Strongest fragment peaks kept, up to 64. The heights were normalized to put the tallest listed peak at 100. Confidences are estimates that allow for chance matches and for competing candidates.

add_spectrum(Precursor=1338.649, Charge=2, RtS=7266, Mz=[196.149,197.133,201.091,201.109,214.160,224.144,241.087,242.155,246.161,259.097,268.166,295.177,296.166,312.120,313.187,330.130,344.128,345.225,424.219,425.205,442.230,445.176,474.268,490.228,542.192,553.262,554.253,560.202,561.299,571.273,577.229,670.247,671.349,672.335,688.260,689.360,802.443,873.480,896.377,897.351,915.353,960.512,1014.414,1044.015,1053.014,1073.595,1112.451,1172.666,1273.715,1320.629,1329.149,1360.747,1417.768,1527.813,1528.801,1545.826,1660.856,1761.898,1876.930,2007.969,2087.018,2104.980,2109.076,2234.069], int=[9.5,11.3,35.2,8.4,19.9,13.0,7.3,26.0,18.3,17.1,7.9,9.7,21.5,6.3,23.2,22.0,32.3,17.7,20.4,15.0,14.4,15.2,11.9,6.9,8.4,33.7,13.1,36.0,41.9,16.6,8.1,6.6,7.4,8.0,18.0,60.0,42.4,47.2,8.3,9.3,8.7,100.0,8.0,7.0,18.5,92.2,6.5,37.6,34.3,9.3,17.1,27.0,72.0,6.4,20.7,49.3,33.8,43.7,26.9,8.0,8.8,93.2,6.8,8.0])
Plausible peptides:
- QLAEEPMDTDQGSTVLSAIQSEVAR at M+1 (prob. 90%)
Modifications: none
Chemical formula: C110H183N31O44S
Calculated monoisotopic mass: 2674.2756 Da
Explained intensity: 75%
Bond coverage: 20 of 24
Measured neutral mass: 2675.283 Da (M+1 peak)
Order not fixed by the main ion series: Q1-A3, V23-R25
Fragment ions:
b3-H2O	295.177
int AEE-H2O	312.120
b3	313.187
int AEE	330.130
int PMD	344.128
y3	345.225
b4-H2O	424.219
b4-NH3	425.205
b4	442.230
int PMDT	445.176
y4	474.268
b5-H2O	553.262
int PMDTD	560.202
y5	561.299
b5	571.273
y6-H2O	671.349
y6-NH3	672.335
int PMDTDQ	688.260
y6	689.360
y7	802.443
y8	873.480
b8-H2O	896.377
y9	960.512
y20-H2O²⁺	1044.015
y20²⁺	1053.014
y10	1073.595
b10-H2O	1112.451
y11	1172.666
y12	1273.715
prec-H2O²⁺	1329.149
y13	1360.747
y14	1417.768
y15-H2O	1527.813
y15-NH3	1528.801
y15	1545.826
y16	1660.856
y17	1761.898
y18	1876.930
y19	2007.969
y20-H2O	2087.018
y21	2234.069

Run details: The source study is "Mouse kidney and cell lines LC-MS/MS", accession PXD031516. Taxonomy: Mus musculus. The protein sample was treated with trypsin for digestion. Precursors were fragmented using HCD.